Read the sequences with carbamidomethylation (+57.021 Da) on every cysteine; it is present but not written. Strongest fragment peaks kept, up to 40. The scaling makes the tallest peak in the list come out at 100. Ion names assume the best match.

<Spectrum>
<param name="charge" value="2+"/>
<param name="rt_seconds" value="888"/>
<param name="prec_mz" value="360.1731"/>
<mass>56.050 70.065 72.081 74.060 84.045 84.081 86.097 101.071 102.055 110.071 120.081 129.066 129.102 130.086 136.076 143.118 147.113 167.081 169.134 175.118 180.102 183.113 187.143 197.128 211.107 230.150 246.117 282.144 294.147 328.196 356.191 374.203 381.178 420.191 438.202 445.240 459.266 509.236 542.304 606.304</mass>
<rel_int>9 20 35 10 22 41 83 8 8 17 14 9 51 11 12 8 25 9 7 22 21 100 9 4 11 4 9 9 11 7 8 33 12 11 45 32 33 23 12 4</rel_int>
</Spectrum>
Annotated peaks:
y1 +K 147.113
y2 +M(+15.99) 294.147
y3 +S 381.178
y4 +G 438.202
y5 +A 509.236
b2 +(-17.03)-QV 211.107
b3 +A 282.144
y1-H2O 129.102
y1-NH3 130.086
y2-CH4SO 230.150
y4-CH4SO 374.203
y4-H2O 420.191
y5-CH4SO 445.240
y5-H2O++ 246.117
a1 84.045
a2 183.113
imm. V 72.081
imm. K-NH3 84.081
imm. Q 101.071
Interpretation: (-17.03)-QVAGSM(+15.99)K
Estimated confidence: confident
Competing matches: none in contention
Formula: C29H50N8O11S | Monoisotopic mass: 718.3320 Da | Bond coverage: 5 of 6 | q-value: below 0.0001 | Residues the ladder does not order: Q1-V2

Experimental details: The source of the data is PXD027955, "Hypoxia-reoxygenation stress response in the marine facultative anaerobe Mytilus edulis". Species of origin: Mytilus edulis. Recorded for this sample: material: digestive gland mitochondria; extract: phosphoprotein enrichment; treatment: normoxic control. Protease for the digest: trypsin. Tandem mass spectra were obtained on Q Exactive.